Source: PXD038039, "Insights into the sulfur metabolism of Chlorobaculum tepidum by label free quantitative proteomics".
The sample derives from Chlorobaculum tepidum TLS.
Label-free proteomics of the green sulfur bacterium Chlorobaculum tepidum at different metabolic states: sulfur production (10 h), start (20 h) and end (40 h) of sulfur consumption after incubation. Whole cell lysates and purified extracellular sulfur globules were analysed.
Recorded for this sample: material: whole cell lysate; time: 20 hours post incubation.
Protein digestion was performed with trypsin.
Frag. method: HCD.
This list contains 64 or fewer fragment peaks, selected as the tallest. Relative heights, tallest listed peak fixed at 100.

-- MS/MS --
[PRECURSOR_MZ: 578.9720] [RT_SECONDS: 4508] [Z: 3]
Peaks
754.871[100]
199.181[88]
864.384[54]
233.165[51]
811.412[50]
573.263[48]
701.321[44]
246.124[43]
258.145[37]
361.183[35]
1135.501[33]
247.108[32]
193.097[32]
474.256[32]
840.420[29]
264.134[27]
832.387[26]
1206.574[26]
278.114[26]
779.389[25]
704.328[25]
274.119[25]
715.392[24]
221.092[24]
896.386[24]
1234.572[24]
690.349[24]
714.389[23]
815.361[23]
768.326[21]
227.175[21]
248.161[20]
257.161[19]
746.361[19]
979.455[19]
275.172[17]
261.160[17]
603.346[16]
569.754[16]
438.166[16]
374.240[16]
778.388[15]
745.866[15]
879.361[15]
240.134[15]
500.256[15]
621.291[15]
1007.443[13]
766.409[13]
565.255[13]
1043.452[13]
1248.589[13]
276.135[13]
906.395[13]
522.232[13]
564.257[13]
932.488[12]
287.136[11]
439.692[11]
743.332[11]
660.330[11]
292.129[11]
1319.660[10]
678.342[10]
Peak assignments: 199.181 (a2+), 227.175 (b2+), 257.161 (y2-H2O+), 258.145 (y2-NH3+), 275.172 (y2+), 374.240 (y3+), 603.346 (y5+), 690.349 (y11++), 745.866 (y12-H2O++), 746.361 (y12-NH3++), 754.871 (y12++), 766.409 (y6+), 811.412 (y13++)
Sequence: LLENDREVYTQVQK
Match confidence: 99%
Alternative assignments: n/a
PTMs: none; Theoretical neutral mass: 1733.8948 Da; Error: -0.4 ppm; Explained intensity: 28%; Protein: Ferrous iron transport protein B (feoB-2, Q8KGB2); Protein's organism: Chlorobaculum tepidum; Measured neutral mass: 1733.894 Da
Likely also present: IFQM(ox)M(ox)PETK/2 at m/z 578.77, with 248.161 (y2+), 261.160 (b2+), 474.256 (y4+), 621.291 (y5+), 768.326 (y6+), 896.386 (y7+), 1043.452 (y8+)